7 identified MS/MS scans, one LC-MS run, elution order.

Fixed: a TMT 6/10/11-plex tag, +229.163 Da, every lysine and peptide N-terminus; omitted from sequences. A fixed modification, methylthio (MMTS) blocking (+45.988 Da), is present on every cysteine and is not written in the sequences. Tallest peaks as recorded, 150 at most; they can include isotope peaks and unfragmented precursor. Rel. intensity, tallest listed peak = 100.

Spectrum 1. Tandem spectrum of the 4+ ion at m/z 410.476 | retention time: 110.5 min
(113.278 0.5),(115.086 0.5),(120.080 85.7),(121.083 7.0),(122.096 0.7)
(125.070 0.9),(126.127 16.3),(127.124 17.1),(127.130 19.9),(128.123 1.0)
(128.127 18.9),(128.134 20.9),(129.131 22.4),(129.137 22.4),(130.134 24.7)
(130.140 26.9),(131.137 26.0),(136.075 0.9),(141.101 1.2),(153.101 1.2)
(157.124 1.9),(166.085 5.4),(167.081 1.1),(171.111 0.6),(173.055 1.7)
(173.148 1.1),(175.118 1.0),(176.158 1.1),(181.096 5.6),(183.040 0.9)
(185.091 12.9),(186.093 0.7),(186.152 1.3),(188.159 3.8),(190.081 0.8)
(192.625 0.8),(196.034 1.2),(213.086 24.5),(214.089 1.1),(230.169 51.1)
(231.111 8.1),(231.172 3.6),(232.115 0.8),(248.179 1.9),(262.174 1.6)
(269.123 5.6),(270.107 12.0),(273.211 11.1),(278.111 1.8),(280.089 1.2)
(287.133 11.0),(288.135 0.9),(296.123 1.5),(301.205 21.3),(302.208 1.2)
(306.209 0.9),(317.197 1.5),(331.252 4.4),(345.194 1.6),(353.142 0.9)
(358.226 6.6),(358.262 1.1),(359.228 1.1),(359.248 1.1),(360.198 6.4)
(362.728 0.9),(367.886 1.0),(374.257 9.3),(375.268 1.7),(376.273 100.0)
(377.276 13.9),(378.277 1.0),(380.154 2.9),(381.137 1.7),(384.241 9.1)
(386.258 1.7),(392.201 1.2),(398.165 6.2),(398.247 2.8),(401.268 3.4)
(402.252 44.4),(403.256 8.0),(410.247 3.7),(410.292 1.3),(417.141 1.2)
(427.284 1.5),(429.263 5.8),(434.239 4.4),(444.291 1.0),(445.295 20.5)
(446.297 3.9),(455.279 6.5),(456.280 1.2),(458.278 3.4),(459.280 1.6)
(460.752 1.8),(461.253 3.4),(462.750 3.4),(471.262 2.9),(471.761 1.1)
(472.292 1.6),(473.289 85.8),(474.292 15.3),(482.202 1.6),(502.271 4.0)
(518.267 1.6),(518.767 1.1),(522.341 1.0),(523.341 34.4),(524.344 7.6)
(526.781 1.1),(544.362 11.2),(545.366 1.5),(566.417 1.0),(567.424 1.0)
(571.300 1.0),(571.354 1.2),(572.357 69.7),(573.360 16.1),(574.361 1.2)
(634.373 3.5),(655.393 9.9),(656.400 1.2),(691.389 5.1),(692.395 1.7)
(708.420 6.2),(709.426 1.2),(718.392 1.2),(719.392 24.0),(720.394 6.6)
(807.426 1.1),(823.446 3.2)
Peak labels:
y1	376.273
y2	523.341
y2²⁺	262.174
y4	708.420
y5	823.446
y6²⁺	460.752
b1	301.205
b2	402.252
b3	473.289
b4	572.357
b5	719.392
y1-H2O	358.262
y1-NH3	359.248
y3-NH3	634.373
y4-NH3	691.389
b2-H2O	384.241
b3-H2O	455.279
b5-CH4SO	655.393
a1	273.211
a2	374.257
a3	445.295
a4	544.362
internal AV	171.111
internal DG	173.055
internal PD-CO	185.091
internal PD	213.086
internal PDG	270.107
internal PDGQ	398.165
internal M[Oxidation]PDG	417.141
Imm-F	120.080
whole tag	230.169
reporter ion	126.127
reporter ion	127.124
reporter ion	127.130
reporter ion	128.123
reporter ion	128.127
reporter ion	128.134
reporter ion	129.131
reporter ion	129.137
reporter ion	130.134
reporter ion	130.140
reporter ion	131.137
Imm-F 13C	121.083
internal PD-CO 13C	186.093
internal PD 13C	214.089
whole tag 13C	231.172
b1 13C	302.208
y1 13C	377.276
y1 13C2	378.277
b2 13C	403.256
a3 13C	446.297
b3-H2O 13C	456.280
b3 13C	474.292
y2 13C	524.344
a4 13C	545.366
b4 13C	573.360
b4 13C2	574.361
b5-CH4SO 13C	656.400
y4-NH3 13C	692.395
y4 13C	709.426
b5 13C	720.394
Candidate: ATAVM[Oxidation]PDGQFK
Confidence: 99%
Not ruled out: none close
Formula: C67[13C]8H121N15[15N]2O21S
Theoretical neutral mass: 1637.8853 Da
Cleavages seen: 9 of 10

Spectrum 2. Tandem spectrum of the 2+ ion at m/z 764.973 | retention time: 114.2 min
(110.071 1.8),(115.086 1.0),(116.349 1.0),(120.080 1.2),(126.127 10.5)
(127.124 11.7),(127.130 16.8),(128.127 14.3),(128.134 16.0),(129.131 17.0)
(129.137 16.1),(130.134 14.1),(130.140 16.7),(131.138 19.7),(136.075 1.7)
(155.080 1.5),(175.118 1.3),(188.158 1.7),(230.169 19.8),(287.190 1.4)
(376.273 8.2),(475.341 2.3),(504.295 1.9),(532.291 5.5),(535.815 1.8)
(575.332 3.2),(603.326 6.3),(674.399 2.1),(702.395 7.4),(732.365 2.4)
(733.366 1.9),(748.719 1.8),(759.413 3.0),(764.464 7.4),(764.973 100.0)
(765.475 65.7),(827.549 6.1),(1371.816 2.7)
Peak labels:
y1	376.273
y2	475.341
y6	827.549
b1	287.190
b4	532.291
b5	603.326
b6	702.395
b7	759.413
a4	504.295
a5	575.332
a6	674.399
prec²⁺	764.973
internal GP	155.080
whole tag	230.169
reporter ion	126.127
reporter ion	127.124
reporter ion	127.130
reporter ion	128.127
reporter ion	128.134
reporter ion	129.131
reporter ion	129.137
reporter ion	130.134
reporter ion	130.140
reporter ion	131.138
prec²⁺ 13C	765.475
Candidate: GTGSAVGPVVVK
Confidence: 99%
Not ruled out: none close
Formula: C63[13C]8H123N15[15N]2O19
Theoretical neutral mass: 1527.9390 Da
Cleavages seen: 7 of 11

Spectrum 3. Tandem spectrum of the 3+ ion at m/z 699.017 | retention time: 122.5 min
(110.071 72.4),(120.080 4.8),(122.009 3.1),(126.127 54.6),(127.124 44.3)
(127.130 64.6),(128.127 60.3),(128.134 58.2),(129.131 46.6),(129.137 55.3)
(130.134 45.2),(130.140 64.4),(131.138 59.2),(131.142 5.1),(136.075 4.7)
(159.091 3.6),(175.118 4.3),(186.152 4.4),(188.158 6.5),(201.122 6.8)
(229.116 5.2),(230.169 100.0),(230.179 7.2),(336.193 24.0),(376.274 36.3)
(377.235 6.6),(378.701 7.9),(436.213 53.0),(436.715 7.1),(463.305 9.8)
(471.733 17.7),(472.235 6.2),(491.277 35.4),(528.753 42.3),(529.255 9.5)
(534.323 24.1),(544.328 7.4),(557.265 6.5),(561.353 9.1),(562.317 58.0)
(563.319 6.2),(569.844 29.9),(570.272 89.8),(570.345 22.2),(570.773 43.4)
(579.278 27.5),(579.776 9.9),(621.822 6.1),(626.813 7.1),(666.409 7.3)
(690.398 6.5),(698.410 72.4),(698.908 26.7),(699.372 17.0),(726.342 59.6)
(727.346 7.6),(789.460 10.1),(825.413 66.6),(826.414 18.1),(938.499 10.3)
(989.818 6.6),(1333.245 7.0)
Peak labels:
y1	376.274
y2	463.305
y4	726.342
y5	825.413
y6	938.499
b1	377.235
b2	491.277
b3	562.317
b5²⁺	378.701
b6²⁺	436.213
b7²⁺	471.733
b8²⁺	528.753
b9²⁺	579.278
b9-H2O²⁺	570.272
b10-H2O²⁺	626.813
a3	534.323
Imm-H	110.071
Imm-F	120.080
whole tag	230.169
reporter ion	126.127
reporter ion	127.124
reporter ion	127.130
reporter ion	128.127
reporter ion	128.134
reporter ion	129.131
reporter ion	129.137
reporter ion	130.134
reporter ion	130.140
reporter ion	131.138
reporter ion	131.142
b6²⁺ 13C	436.715
b7²⁺ 13C	472.235
b8²⁺ 13C	529.255
b3 13C	563.319
b9-H2O²⁺ 13C	570.773
b9²⁺ 13C	579.776
y4 13C	727.346
y5 13C	826.414
Candidate: FNAHGDANTIVCNSK
Confidence: 99%
Not ruled out: none close
Formula: C83[13C]8H145N23[15N]2O27S2
Theoretical neutral mass: 2094.0392 Da
Cleavages seen: 12 of 14

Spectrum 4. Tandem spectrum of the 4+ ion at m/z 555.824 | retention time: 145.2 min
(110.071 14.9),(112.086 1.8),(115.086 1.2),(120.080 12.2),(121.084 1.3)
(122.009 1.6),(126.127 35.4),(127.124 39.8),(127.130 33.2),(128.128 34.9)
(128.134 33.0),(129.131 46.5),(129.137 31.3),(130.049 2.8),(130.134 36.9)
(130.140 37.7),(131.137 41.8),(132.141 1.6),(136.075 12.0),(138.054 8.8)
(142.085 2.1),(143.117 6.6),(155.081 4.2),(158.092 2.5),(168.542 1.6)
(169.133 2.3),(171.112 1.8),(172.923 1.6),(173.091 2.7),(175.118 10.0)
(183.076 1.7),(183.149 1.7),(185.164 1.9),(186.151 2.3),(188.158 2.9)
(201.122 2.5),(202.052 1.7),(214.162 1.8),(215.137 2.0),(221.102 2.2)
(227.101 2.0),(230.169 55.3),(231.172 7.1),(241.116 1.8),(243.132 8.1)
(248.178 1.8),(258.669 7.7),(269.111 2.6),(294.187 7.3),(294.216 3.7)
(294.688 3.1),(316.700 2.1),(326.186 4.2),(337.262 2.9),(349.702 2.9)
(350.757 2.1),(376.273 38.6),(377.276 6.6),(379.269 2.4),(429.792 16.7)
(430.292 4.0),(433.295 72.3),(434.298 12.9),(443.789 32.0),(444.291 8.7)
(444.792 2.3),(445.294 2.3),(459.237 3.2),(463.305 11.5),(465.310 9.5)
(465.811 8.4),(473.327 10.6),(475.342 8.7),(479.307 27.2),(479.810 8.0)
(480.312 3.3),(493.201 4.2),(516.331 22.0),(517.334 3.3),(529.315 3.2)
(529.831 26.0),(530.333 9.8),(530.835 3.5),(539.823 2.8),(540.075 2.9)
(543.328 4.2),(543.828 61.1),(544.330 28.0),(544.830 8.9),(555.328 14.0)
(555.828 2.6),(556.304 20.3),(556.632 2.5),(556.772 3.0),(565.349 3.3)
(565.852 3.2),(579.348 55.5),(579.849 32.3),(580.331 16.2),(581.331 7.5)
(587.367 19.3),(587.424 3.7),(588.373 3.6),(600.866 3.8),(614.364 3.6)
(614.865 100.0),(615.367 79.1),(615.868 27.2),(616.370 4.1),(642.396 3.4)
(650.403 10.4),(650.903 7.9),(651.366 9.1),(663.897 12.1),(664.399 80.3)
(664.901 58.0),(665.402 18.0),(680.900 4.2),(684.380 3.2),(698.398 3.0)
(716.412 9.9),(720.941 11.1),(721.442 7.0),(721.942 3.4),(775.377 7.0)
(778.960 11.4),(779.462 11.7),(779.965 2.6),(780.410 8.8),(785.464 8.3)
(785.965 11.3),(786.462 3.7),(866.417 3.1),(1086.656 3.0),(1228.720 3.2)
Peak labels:
y1	376.273
y2	433.295
y3	580.331
y4	651.366
y4²⁺	326.186
y5	780.410
b1	587.424
b1²⁺	294.216
b2²⁺	350.757
b3²⁺	379.269
b4²⁺	443.789
b5²⁺	479.307
b6	1086.656
b6²⁺	543.828
b7²⁺	579.348
b8	1228.720
b8²⁺	614.865
b9²⁺	664.399
b10²⁺	720.941
b11²⁺	785.464
y3-CH4SO	516.331
y4-CH4SO	587.367
y4-CH4SO²⁺	294.187
y5-CH4SO	716.412
prec-CH4SO⁴⁺	539.823
prec⁴⁺	555.828
internal IG-CO	143.117
internal IG	171.112
internal IE-CO	215.137
internal IE	243.132
whole tag	230.169
reporter ion	126.127
reporter ion	127.124
reporter ion	127.130
reporter ion	128.128
reporter ion	128.134
reporter ion	129.131
reporter ion	129.137
reporter ion	130.134
reporter ion	130.140
reporter ion	131.137
reporter ion 13C	132.141
whole tag 13C	231.172
y4-CH4SO²⁺ 13C	294.688
y1 13C	377.276
y2 13C	434.298
b4²⁺ 13C	444.291
b4²⁺ 13C2	444.792
b4²⁺ 13C3	445.294
b5²⁺ 13C	479.810
b5²⁺ 13C2	480.312
y3-CH4SO 13C	517.334
prec-CH4SO⁴⁺ 13C	540.075
b6²⁺ 13C	544.330
b6²⁺ 13C2	544.830
b7²⁺ 13C	579.849
y3 13C	581.331
y4-CH4SO 13C	588.373
b8²⁺ 13C	615.367
b8²⁺ 13C2	615.868
b8²⁺ 13C3	616.370
b9²⁺ 13C	664.901
b9²⁺ 13C2	665.402
b10²⁺ 13C	721.442
b10²⁺ 13C2	721.942
b11²⁺ 13C	785.965
b11²⁺ 13C2	786.462
Candidate: KIGEAEAAVIEAM[Oxidation]GK
Confidence: 99%
Not ruled out: none close
Formula: C89[13C]12H173N20[15N]3O29S
Theoretical neutral mass: 2219.2804 Da
Cleavages seen: 14 of 14

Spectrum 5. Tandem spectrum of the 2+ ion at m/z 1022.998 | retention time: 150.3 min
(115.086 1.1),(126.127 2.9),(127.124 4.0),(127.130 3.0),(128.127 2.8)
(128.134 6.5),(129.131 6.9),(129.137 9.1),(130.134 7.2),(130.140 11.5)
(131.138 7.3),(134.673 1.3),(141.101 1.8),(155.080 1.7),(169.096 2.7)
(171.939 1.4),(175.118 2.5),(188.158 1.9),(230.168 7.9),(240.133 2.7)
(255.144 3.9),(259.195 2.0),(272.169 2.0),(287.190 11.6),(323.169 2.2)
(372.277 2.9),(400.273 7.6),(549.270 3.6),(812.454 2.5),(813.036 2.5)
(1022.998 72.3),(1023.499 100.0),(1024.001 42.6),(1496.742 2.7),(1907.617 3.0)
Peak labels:
y1	175.118
y2	272.169
y8	812.454
b1	287.190
b2	400.273
b3	549.270
y2-NH3	255.144
a1	259.195
a2	372.277
prec²⁺	1022.998
internal PA-CO	141.101
internal GP	155.080
internal PA	169.096
internal PAA	240.133
whole tag	230.168
reporter ion	126.127
reporter ion	127.124
reporter ion	127.130
reporter ion	128.127
reporter ion	128.134
reporter ion	129.131
reporter ion	129.137
reporter ion	130.134
reporter ion	130.140
reporter ion	131.138
prec²⁺ 13C	1023.499
prec²⁺ 13C2	1024.001
Candidate: GLCSGPGAGEESPAATLPR
Confidence: 90%
Not ruled out: none close
Formula: C82[13C]4H142N23[15N]O29S2
Theoretical neutral mass: 2043.9921 Da
Cleavages seen: 6 of 18

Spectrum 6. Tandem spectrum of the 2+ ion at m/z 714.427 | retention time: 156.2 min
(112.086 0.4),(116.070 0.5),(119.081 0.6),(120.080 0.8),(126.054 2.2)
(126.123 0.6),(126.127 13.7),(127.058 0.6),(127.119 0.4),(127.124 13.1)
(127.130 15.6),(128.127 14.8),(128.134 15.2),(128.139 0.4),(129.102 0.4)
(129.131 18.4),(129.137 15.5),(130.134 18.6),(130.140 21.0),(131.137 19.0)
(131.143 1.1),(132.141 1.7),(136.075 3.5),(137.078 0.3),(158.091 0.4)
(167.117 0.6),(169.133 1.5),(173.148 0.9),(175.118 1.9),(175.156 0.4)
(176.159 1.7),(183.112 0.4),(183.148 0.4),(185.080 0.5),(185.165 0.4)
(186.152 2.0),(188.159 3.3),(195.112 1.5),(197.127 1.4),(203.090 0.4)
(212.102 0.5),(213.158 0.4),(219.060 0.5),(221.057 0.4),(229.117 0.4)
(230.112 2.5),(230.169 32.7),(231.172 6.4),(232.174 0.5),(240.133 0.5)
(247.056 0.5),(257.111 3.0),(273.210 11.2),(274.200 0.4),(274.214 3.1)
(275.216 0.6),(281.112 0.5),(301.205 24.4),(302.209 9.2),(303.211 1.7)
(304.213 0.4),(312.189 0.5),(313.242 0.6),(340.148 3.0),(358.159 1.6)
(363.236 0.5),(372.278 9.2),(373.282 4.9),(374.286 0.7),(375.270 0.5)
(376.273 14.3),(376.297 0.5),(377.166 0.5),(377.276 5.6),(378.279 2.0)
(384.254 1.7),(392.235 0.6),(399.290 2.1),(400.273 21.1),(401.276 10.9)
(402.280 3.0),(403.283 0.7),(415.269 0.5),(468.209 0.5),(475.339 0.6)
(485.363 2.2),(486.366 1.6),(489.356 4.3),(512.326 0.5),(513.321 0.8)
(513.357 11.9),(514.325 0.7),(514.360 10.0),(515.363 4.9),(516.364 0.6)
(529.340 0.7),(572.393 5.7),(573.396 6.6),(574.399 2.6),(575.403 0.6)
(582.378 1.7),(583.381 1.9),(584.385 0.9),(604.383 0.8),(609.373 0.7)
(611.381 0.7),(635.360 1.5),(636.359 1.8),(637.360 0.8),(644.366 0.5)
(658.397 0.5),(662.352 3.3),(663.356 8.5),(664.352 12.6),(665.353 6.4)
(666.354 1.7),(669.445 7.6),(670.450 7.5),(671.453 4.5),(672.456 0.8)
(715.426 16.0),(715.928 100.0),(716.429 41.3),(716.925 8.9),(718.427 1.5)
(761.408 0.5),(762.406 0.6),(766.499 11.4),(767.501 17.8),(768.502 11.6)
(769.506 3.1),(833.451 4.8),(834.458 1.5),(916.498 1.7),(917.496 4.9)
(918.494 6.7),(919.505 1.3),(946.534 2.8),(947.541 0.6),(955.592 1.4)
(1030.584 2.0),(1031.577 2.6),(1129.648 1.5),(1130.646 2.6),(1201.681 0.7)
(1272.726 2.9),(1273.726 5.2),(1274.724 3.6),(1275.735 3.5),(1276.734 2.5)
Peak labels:
y1	376.273
y2	475.339
y3	572.393
y4	669.445
y5	766.499
b1	301.205
b2	400.273
b3	513.357
b4	662.352
a1	273.210
a2	372.278
a3	485.363
internal PP-CO	167.117
internal PV-CO	169.133
internal VL-CO	185.165
internal PP	195.112
internal PV	197.127
internal VL	213.158
internal CP-CO	219.060
internal CP	247.056
whole tag	230.169
reporter ion	126.123
reporter ion	126.127
reporter ion	127.119
reporter ion	127.124
reporter ion	127.130
reporter ion	128.127
reporter ion	128.134
reporter ion	128.139
reporter ion	129.131
reporter ion	129.137
reporter ion	130.134
reporter ion	130.140
reporter ion	131.137
reporter ion	131.143
reporter ion 13C	132.141
whole tag 13C	231.172
whole tag 13C2	232.174
a1 13C	274.214
a1 13C2	275.216
b1 13C	302.209
b1 13C2	303.211
b1 13C3	304.213
a2 13C	373.282
a2 13C2	374.286
y1 13C	377.276
y1 13C2	378.279
b2 13C	401.276
b2 13C2	402.280
b2 13C3	403.283
Candidate: AVLCPPPVK
Confidence: 99%
Not ruled out: none close
Formula: C60[13C]8H116N12[15N]2O14S2
Theoretical neutral mass: 1426.8446 Da
Cleavages seen: 8 of 8

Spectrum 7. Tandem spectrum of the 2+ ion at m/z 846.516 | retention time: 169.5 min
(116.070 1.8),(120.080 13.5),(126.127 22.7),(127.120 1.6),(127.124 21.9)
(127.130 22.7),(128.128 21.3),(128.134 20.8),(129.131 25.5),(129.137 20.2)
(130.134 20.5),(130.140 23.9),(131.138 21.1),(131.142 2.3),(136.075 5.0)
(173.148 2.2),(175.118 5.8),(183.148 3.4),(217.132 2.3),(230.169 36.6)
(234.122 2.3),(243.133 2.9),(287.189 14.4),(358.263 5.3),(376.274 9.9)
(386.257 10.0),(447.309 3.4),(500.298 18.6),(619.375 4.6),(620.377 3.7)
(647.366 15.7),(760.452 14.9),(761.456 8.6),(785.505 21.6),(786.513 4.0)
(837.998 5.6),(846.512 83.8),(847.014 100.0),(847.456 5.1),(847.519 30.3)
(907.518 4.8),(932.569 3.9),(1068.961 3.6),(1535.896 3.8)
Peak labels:
y1	376.274
y2	447.309
y5	785.505
y6	932.569
b1	287.189
b2	386.257
b3	500.298
b4	647.366
b5	760.452
b6	907.518
a2	358.263
a4	619.375
prec-NH3²⁺	837.998
prec²⁺	846.512
Imm-F	120.080
whole tag	230.169
reporter ion	126.127
reporter ion	127.120
reporter ion	127.124
reporter ion	127.130
reporter ion	128.128
reporter ion	128.134
reporter ion	129.131
reporter ion	129.137
reporter ion	130.134
reporter ion	130.140
reporter ion	131.138
reporter ion	131.142
a4 13C	620.377
b5 13C	761.456
y5 13C	786.513
prec²⁺ 13C	847.014
prec²⁺ 13C2	847.519
Candidate: GVNFLFPIQAK
Confidence: 99%
Not ruled out: none close
Formula: C76[13C]8H132N16[15N]2O18
Theoretical neutral mass: 1691.0176 Da
Cleavages seen: 8 of 10

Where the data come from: Species in the dataset: Mus musculus and Rattus norvegicus. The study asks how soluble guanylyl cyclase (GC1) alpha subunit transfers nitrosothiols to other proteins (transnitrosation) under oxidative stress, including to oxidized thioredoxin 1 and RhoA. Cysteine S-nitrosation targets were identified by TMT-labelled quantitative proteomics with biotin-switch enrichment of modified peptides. The digestion used trypsin. What were the spectra measured on? Q Exactive HF.